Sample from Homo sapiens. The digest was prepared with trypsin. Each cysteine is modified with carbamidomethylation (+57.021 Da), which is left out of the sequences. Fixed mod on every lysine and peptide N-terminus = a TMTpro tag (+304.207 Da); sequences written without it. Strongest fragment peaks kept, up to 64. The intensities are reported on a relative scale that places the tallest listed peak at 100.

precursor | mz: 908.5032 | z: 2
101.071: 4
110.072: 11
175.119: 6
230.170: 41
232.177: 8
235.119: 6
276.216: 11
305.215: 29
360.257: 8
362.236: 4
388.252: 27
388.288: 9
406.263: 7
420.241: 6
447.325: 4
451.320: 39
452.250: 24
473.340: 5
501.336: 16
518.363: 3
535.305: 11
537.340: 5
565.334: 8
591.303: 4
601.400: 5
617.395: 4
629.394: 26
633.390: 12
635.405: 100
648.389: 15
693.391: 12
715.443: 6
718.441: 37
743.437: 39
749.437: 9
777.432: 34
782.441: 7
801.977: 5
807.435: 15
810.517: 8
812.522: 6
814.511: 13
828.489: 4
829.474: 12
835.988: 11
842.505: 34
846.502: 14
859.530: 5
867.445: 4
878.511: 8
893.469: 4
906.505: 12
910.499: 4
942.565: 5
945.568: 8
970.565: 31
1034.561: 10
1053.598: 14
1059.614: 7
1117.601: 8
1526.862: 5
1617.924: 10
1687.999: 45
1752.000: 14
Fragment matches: y1 451.320, y3 635.405, y4 782.441, y5 910.499, b1 452.250, b2 565.334, b3 693.391, b4 807.435, b5 906.505, b6 1034.561, y3-H2O 617.395, y4-CH4SO 718.441, y5-CH4SO 846.502, y5-NH3 893.469, y6-CH4SO 945.568, y7-CH4SO 1059.614, b2-CH4SO 501.336, b3-CH4SO 629.394, b4-CH4SO 743.437, b5-CH4SO 842.505, b6-CH4SO 970.565, b7-CH4SO 1117.601, a2 537.340, a5 878.511, Imm-Q 101.071, tag ion 305.215
Potential peptides: {"M[+15.9949]LQNVQM[+15.9949]PSK": "very strong"}
PTMs: oxidation on M1 and oxidation on M7
Molecular formula: C65[13C]14H136N16[15N]4O23S2
Theoretical neutral mass: 1814.9880 Da
Precursor error: +2.1 ppm
Explained intensity: 55%
Protein: Dipeptidyl peptidase 4 (DPP4, P27487)
Position in protein: 503-512
Taxon: Homo sapiens
Observed mass: 1814.992 Da
Residues whose order the peaks leave open: P8-S9